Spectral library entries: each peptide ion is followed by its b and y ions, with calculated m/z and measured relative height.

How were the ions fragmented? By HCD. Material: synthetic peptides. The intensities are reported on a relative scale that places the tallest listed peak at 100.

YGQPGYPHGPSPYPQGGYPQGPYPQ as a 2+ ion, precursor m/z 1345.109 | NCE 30
1903.840 <6> "b18"
1740.776 <2> "b17"
1683.755 <3> "b16"
1626.734 <4> "b15"
1401.622 <20> "b13"
1288.596 <11> "y12"
1238.559 <7> "b12"
1223.548 <3> "b23++"
1171.037 <4> "y22++"
1142.016 <2> "b22++"
1141.506 <6> "b11"
1094.000 <3> "y20++"
1093.490 <2> "b21++"
1063.484 <4> "y10"
1054.474 <2> "b10"
1012.469 <1> "y19++"
1006.463 <3> "y9"
957.421 <3> "b9"
952.424 <2> "b18++"
949.441 <4> "y8"
900.400 <8> "b8"
842.381 <1> "b16++"
786.378 <52> "y7"
763.341 <4> "b7"
689.325 <2> "y6"
666.288 <6> "b6"
561.267 <19> "y5"
504.245 <8> "y4"
503.225 <13> "b5"
446.203 <2> "b4"
407.193 <8> "y3"
349.151 <3> "b3"
244.129 <100> "y2"
147.076 <7> "y1"

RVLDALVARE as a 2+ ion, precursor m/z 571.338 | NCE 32
985.568 <21> "y9"
886.499 <20> "y8"
838.515 <18> "b8"
773.415 <17> "y7"
767.477 <28> "b7"
668.409 <38> "b6"
658.388 <100> "y6"
587.351 <9> "y5"
555.325 <18> "b5"
497.811 <38> "b9++"
484.288 <81> "b4"
375.199 <4> "y3"
369.261 <5> "b3"
294.179 <5> "y5++"
148.060 <4> "y1"

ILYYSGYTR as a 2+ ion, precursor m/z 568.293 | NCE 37
1022.494 <20> "y8"
909.410 <100> "y7"
746.347 <61> "y6"
583.283 <64> "y5"
496.251 <18> "y4"
439.230 <3> "y3"
390.239 <3> "b3"
276.167 <5> "y2"
227.175 <54> "b2"
175.119 <20> "y1"

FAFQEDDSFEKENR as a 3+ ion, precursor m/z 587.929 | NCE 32
1396.598 <1> "y11"
1268.539 <34> "y10"
1139.496 <25> "y9"
1024.469 <18> "y8"
909.442 <27> "y7"
822.410 <18> "y6"
807.855 <32> "y13++"
772.337 <96> "y12++"
698.802 <51> "y11++"
675.342 <32> "y5"
672.791 <3> "b11++"
634.773 <100> "y10++"
570.252 <35> "y9++"
546.299 <38> "y4"
512.738 <25> "y8++"
494.240 <1> "b4"
455.225 <35> "y7++"
418.204 <27> "y3"
411.709 <7> "y6++"
366.181 <6> "b3"
338.175 <3> "y5++"
289.162 <37> "y2"
273.653 <3> "y4++"
219.113 <87> "b2"
175.119 <10> "y1"

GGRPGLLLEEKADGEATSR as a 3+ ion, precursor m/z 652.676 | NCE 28
1192.544 <6> "y11"
1150.658 <3> "b11"
1063.501 <12> "y10"
1022.563 <56> "b10"
934.459 <18> "y9"
893.520 <53> "b9"
843.439 <24> "y16++"
806.364 <100> "y8"
797.415 <3> "b16++"
764.478 <24> "b8"
761.897 <24> "b15++"
735.327 <65> "y7"
709.860 <9> "y13++"
668.865 <38> "b13++"
653.318 <29> "y12++"
651.394 <29> "b7"
620.300 <47> "y6"
611.351 <38> "b12++"
596.776 <6> "y11++"
575.833 <6> "b11++"
538.310 <9> "b6"
532.254 <38> "y10++"
511.785 <6> "b10++"
467.733 <32> "y9++"
447.264 <9> "b9++"
434.236 <15> "y4"
382.742 <9> "b8++"
363.199 <3> "y3"
326.200 <3> "b7++"
271.151 <15> "b3"
175.119 <6> "y1"

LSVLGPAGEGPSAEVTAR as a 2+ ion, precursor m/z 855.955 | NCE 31
1411.718 <15> "y15"
1298.634 <99> "y14"
1241.612 <88> "y13"
1144.559 <19> "y12"
1073.522 <63> "y11"
1016.501 <22> "y10"
887.458 <100> "y9"
830.437 <40> "y8"
824.451 <1> "b9"
755.897 <2> "y16++"
733.384 <4> "y7"
706.362 <15> "y15++"
649.820 <39> "y14++"
646.352 <5> "y6"
621.310 <63> "y13++"
575.315 <8> "y5"
572.783 <2> "y12++"
537.265 <3> "y11++"
470.297 <3> "b5"
446.272 <13> "y4"
444.233 <3> "y9++"
413.276 <3> "b4"
347.204 <11> "y3"
300.192 <28> "b3"
246.156 <5> "y2"
201.123 <17> "b2"
175.119 <8> "y1"

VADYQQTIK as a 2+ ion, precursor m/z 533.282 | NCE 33
966.489 <74> "y8"
895.452 <100> "y7"
780.425 <42> "y6"
617.362 <24> "y5"
577.262 <1> "b5"
489.303 <22> "y4"
390.716 <4> "y6++"
361.245 <21> "y3"
286.140 <22> "b3"
260.197 <7> "y2"
171.113 <48> "b2"
147.113 <18> "y1"

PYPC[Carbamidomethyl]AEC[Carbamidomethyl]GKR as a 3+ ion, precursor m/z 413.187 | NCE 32
977.429 <3> "y8"
880.376 <79> "y7"
720.346 <68> "y6"
649.309 <26> "y5"
589.244 <2> "b5"
570.750 <5> "y9++"
520.266 <32> "y4"
518.207 <3> "b4"
489.218 <100> "y8++"
440.692 <33> "y7++"
360.677 <4> "y6++"
360.235 <14> "y3"
325.158 <1> "y5++"
303.214 <3> "y2"
261.123 <16> "b2"
260.637 <5> "y4++"
175.119 <23> "y1"